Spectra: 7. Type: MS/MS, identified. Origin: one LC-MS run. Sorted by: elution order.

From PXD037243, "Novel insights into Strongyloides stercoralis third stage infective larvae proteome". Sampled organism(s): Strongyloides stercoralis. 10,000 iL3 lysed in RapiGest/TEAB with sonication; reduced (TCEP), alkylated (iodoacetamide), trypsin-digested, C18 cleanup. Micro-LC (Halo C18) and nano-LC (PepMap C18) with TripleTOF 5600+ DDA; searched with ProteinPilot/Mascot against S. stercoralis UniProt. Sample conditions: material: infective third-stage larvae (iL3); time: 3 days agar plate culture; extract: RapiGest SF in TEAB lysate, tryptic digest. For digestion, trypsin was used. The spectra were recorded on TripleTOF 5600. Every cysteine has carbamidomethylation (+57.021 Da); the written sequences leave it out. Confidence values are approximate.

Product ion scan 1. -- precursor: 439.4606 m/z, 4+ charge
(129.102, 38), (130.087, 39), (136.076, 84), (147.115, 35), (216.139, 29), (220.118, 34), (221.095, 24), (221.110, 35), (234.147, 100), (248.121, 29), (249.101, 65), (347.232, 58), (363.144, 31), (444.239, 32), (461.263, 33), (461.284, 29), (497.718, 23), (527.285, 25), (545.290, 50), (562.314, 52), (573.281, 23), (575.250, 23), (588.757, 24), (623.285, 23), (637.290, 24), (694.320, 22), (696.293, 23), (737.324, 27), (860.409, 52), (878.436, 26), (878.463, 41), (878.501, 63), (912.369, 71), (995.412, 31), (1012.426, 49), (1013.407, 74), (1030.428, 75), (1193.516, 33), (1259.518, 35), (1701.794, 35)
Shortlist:
1. QHNYDRDTYTNISK	90%
Modifications: none; Precursor mass error: +6.4 ppm; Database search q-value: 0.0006
Marked peaks:
(129.102, 38) [y1-H2O], (130.087, 39) [y1-NH3], (136.076, 84) [imm(Y)], (147.115, 35) [y1], (216.139, 29) [y2-H2O], (220.118, 34) [?], (221.095, 24) [?], (221.110, 35) [?], (234.147, 100) [y2], (248.121, 29) [b2-H2O], (249.101, 65) [b2-NH3], (347.232, 58) [y3], (363.144, 31) [b3-NH3], (444.239, 32) [y4-NH3], (461.263, 33) [y4], (461.284, 29) [?], (497.718, 23) [?], (527.285, 25) [?], (545.290, 50) [y5-NH3], (562.314, 52) [y5], (573.281, 23) [?], (575.250, 23) [?], (588.757, 24) [?], (623.285, 23) [?], (637.290, 24) [?], (694.320, 22) [?], (696.293, 23) [b11-NH3(2+)], (737.324, 27) [?], (860.409, 52) [?], (878.436, 26) [?], (878.463, 41) [?], (878.501, 63) [?], (912.369, 71) [b7-NH3], (995.412, 31) [?], (1012.426, 49) [b8-H2O], (1013.407, 74) [b8-NH3], (1030.428, 75) [b8], (1193.516, 33) [b9], (1259.518, 35) [?], (1701.794, 35) [?]

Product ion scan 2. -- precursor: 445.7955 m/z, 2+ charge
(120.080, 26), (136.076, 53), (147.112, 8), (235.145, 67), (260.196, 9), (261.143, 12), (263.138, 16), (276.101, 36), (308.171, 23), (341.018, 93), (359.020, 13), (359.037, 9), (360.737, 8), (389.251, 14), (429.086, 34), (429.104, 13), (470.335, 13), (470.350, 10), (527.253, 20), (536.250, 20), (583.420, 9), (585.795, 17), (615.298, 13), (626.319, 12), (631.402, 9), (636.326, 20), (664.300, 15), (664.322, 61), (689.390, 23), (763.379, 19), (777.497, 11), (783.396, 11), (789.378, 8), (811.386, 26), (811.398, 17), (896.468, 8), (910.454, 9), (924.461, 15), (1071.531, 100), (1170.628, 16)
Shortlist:
1. IGHIPIIK	90%
Modifications: none; Precursor mass error: +1.7 ppm; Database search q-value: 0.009; Protein match: Phosphoenolpyruvate carboxykinase [GTP] (A0A0K0EJZ6); Location: 43-50
Marked peaks:
(120.080, 26) [?], (136.076, 53) [?], (147.112, 8) [y1], (235.145, 67) [?], (260.196, 9) [y2], (261.143, 12) [?], (263.138, 16) [?], (276.101, 36) [?], (308.171, 23) [b3], (341.018, 93) [?], (359.020, 13) [?], (359.037, 9) [?], (360.737, 8) [y6(2+)], (389.251, 14) [y7(2+)], (429.086, 34) [?], (429.104, 13) [?], (470.335, 13) [y4], (470.350, 10) [?], (527.253, 20) [?], (536.250, 20) [?], (583.420, 9) [y5], (585.795, 17) [?], (615.298, 13) [?], (626.319, 12) [?], (631.402, 9) [b6], (636.326, 20) [?], (664.300, 15) [?], (664.322, 61) [?], (689.390, 23) [?], (763.379, 19) [?], (777.497, 11) [y7], (783.396, 11) [?], (789.378, 8) [?], (811.386, 26) [?], (811.398, 17) [?], (896.468, 8) [?], (910.454, 9) [?], (924.461, 15) [?], (1071.531, 100) [?], (1170.628, 16) [?]

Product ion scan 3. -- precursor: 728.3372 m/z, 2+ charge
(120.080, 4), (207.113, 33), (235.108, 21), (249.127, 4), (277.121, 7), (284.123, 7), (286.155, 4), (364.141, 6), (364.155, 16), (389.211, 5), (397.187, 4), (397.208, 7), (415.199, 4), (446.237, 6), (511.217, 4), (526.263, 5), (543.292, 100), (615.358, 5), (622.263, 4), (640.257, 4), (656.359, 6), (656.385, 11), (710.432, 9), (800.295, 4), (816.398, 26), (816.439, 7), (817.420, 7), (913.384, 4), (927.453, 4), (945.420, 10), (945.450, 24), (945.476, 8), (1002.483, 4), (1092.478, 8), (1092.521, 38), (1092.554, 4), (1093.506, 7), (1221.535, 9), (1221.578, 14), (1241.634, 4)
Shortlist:
1. SFEFECLPGGGQK	99%
Modifications: only the fixed ones; Precursor mass error: +6.7 ppm; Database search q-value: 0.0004; Protein match: Lipoprotein (A0A0K0EI90); Location: 113-125
Marked peaks:
(120.080, 4) [imm(F)], (207.113, 33) [a2], (235.108, 21) [b2], (249.127, 4) [int. FE-CO], (277.121, 7) [int. FE], (284.123, 7) [?], (286.155, 4) [?], (364.141, 6) [?], (364.155, 16) [b3], (389.211, 5) [y4], (397.187, 4) [int. PGGGQ], (397.208, 7) [?], (415.199, 4) [?], (446.237, 6) [y5], (511.217, 4) [b4], (526.263, 5) [y6-NH3], (543.292, 100) [y6], (615.358, 5) [?], (622.263, 4) [b5-H2O], (640.257, 4) [b5], (656.359, 6) [?], (656.385, 11) [y7], (710.432, 9) [?], (800.295, 4) [b6], (816.398, 26) [y8], (816.439, 7) [?], (817.420, 7) [?], (913.384, 4) [b7], (927.453, 4) [y9-H2O], (945.420, 10) [?], (945.450, 24) [y9], (945.476, 8) [?], (1002.483, 4) [?], (1092.478, 8) [?], (1092.521, 38) [y10], (1092.554, 4) [?], (1093.506, 7) [?], (1221.535, 9) [?], (1221.578, 14) [y11], (1241.634, 4) [?]

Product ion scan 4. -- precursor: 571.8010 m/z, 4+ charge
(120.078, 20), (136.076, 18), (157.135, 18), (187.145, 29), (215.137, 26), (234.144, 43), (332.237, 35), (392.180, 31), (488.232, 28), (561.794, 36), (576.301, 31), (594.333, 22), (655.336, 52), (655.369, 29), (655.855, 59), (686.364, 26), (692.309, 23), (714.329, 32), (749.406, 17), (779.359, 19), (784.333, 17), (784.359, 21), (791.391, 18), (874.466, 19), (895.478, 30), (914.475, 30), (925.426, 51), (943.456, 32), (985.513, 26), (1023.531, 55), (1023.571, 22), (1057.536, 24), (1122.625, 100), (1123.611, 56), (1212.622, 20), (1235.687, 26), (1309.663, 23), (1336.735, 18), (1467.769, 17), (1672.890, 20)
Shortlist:
1. LALYDLQGTPGVAADLSHIDSK	90%
Modifications: none; Precursor mass error: +0.1 ppm; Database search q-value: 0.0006
Marked peaks:
(120.078, 20) [?], (136.076, 18) [imm(Y)], (157.135, 18) [a2], (187.145, 29) [?], (215.137, 26) [?], (234.144, 43) [y2], (332.237, 35) [?], (392.180, 31) [int. LYD], (488.232, 28) [?], (561.794, 36) [?], (576.301, 31) [b5], (594.333, 22) [?], (655.336, 52) [y13(2+)], (655.369, 29) [?], (655.855, 59) [?], (686.364, 26) [?], (692.309, 23) [?], (714.329, 32) [?], (749.406, 17) [?], (779.359, 19) [?], (784.333, 17) [?], (784.359, 21) [?], (791.391, 18) [?], (874.466, 19) [b8], (895.478, 30) [?], (914.475, 30) [y8], (925.426, 51) [?], (943.456, 32) [?], (985.513, 26) [y9], (1023.531, 55) [?], (1023.571, 22) [?], (1057.536, 24) [?], (1122.625, 100) [?], (1123.611, 56) [?], (1212.622, 20) [y12], (1235.687, 26) [?], (1309.663, 23) [y13], (1336.735, 18) [?], (1467.769, 17) [y15], (1672.890, 20) [?]

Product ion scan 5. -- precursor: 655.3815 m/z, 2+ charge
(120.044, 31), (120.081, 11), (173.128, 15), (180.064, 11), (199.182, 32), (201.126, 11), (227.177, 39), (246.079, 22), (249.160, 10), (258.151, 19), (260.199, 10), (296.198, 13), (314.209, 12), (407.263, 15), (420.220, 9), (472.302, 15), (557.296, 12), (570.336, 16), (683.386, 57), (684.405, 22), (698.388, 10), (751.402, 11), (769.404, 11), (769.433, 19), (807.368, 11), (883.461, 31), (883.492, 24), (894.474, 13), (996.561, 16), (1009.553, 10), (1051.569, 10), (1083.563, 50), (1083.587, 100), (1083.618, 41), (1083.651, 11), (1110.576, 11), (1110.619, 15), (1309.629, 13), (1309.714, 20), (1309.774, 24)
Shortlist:
1. ILSLNAQYFLK	99%
Modifications: none; Precursor mass error: +3.3 ppm; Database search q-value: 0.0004
Marked peaks:
(120.044, 31) [?], (120.081, 11) [imm(F)], (173.128, 15) [?], (180.064, 11) [?], (199.182, 32) [a2], (201.126, 11) [?], (227.177, 39) [b2], (246.079, 22) [?], (249.160, 10) [?], (258.151, 19) [?], (260.199, 10) [y2], (296.198, 13) [b3-H2O], (314.209, 12) [b3], (407.263, 15) [y3], (420.220, 9) [?], (472.302, 15) [?], (557.296, 12) [?], (570.336, 16) [y4], (683.386, 57) [?], (684.405, 22) [?], (698.388, 10) [y5], (751.402, 11) [?], (769.404, 11) [?], (769.433, 19) [y6], (807.368, 11) [?], (883.461, 31) [y7], (883.492, 24) [?], (894.474, 13) [?], (996.561, 16) [y8], (1009.553, 10) [?], (1051.569, 10) [?], (1083.563, 50) [?], (1083.587, 100) [y9], (1083.618, 41) [?], (1083.651, 11) [?], (1110.576, 11) [?], (1110.619, 15) [?], (1309.629, 13) [?], (1309.714, 20) [?], (1309.774, 24) [?]

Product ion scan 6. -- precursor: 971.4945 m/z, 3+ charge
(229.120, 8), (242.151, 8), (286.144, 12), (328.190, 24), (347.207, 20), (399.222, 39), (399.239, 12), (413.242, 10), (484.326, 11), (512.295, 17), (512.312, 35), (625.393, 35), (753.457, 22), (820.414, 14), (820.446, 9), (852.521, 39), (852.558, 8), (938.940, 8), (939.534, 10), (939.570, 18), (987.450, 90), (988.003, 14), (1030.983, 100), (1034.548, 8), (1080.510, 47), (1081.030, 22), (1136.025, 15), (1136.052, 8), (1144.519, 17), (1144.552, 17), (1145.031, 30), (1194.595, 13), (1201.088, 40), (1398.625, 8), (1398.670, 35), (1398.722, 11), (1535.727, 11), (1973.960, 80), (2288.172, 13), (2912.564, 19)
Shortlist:
1. LDVALLQVSPPDEHGFCTLGTSIDTAR	99%
Modifications: only the fixed ones; Precursor mass error: +7.9 ppm; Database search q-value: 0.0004; Protein match: Acetyl-CoA hydrolase (A0A0K0EMU7); Location: 167-193
Marked peaks:
(229.120, 8) [b2], (242.151, 8) [int. LQ], (286.144, 12) [?], (328.190, 24) [b3], (347.207, 20) [y3], (399.222, 39) [b4], (399.239, 12) [?], (413.242, 10) [?], (484.326, 11) [?], (512.295, 17) [?], (512.312, 35) [b5], (625.393, 35) [b6], (753.457, 22) [b7], (820.414, 14) [y8], (820.446, 9) [?], (852.521, 39) [b8], (852.558, 8) [?], (938.940, 8) [y17(2+)], (939.534, 10) [b9], (939.570, 18) [?], (987.450, 90) [y18(2+)], (988.003, 14) [?], (1030.983, 100) [y19(2+)], (1034.548, 8) [y10], (1080.510, 47) [y20(2+)], (1081.030, 22) [?], (1136.025, 15) [y21-NH3(2+)], (1136.052, 8) [?], (1144.519, 17) [y21(2+)], (1144.552, 17) [?], (1145.031, 30) [?], (1194.595, 13) [y11], (1201.088, 40) [y22(2+)], (1398.625, 8) [?], (1398.670, 35) [y13], (1398.722, 11) [?], (1535.727, 11) [y14], (1973.960, 80) [?], (2288.172, 13) [?], (2912.564, 19) [?]

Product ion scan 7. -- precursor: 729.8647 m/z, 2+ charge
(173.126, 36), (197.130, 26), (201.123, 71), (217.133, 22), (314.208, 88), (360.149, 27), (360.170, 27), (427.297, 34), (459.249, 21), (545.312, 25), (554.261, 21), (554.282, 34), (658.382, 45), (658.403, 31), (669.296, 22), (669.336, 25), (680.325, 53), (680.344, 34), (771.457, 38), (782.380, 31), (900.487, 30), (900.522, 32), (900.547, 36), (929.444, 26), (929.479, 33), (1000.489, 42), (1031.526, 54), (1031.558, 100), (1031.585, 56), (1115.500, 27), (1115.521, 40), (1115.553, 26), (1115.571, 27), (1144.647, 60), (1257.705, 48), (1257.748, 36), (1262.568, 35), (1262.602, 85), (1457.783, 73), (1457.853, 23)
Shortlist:
1. VPFDAFLDFMTR	99%
Modifications: none; Precursor mass error: +9.3 ppm; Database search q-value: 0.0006; Protein match: Alpha-actinin, sarcomeric (A0A913I904); Location: 836-847
Marked peaks:
(173.126, 36) [?], (197.130, 26) [b2], (201.123, 71) [?], (217.133, 22) [?], (314.208, 88) [?], (360.149, 27) [?], (360.170, 27) [?], (427.297, 34) [?], (459.249, 21) [?], (545.312, 25) [?], (554.261, 21) [?], (554.282, 34) [y4], (658.382, 45) [?], (658.403, 31) [?], (669.296, 22) [y5], (669.336, 25) [?], (680.325, 53) [y11(2+)], (680.344, 34) [?], (771.457, 38) [?], (782.380, 31) [y6], (900.487, 30) [?], (900.522, 32) [?], (900.547, 36) [?], (929.444, 26) [y7], (929.479, 33) [?], (1000.489, 42) [y8], (1031.526, 54) [?], (1031.558, 100) [?], (1031.585, 56) [?], (1115.500, 27) [?], (1115.521, 40) [y9], (1115.553, 26) [?], (1115.571, 27) [?], (1144.647, 60) [?], (1257.705, 48) [?], (1257.748, 36) [?], (1262.568, 35) [?], (1262.602, 85) [y10], (1457.783, 73) [?], (1457.853, 23) [?]